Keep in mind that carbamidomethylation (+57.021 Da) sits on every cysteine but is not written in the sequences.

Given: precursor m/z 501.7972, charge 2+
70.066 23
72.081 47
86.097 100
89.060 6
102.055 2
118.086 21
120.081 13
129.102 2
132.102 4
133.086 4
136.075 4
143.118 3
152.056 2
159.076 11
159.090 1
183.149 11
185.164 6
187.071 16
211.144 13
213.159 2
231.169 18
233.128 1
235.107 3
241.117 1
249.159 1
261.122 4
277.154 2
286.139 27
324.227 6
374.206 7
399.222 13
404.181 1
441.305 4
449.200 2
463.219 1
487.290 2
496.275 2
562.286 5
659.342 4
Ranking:
1) DAVIYPILV 0.99
Mass error: +0.1 ppm
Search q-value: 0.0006
Species: Mus musculus
Neutral mass: 1001.580 Da
Specificity: one end was not made by the enzyme
Stretches of unproven order: D1-A2
Peak annotations: 118.09 = y1; 231.17 = y2; 441.31 = y4; 187.07 = b2; 286.14 = b3; 399.22 = b4; 562.29 = b5; 659.34 = b6; 213.16 = y2-H2O; 159.08 = a2; 183.15 = int. PI-CO; 211.14 = int. PI; 233.13 = int. YP-CO; 249.16 = int. IY-CO; 261.12 = int. YP; 277.15 = int. IY; 324.23 = int. PIL; 374.21 = int. IYP; 487.29 = int. IYPI; 70.07 = immonium P; 72.08 = immonium V; 86.10 = immonium L/I; 136.08 = immonium Y

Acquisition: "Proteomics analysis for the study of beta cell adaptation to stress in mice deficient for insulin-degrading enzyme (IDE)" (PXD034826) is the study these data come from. The sample material stems from Mus musculus. Sample details: strain: NOD; material: pancreatic islets. Proteins were proteolysed with trypsin. The instrument was timsTOF. These are deconvoluted peaks, so an ion of higher charge, the precursor included, can appear at its 1+ m/z.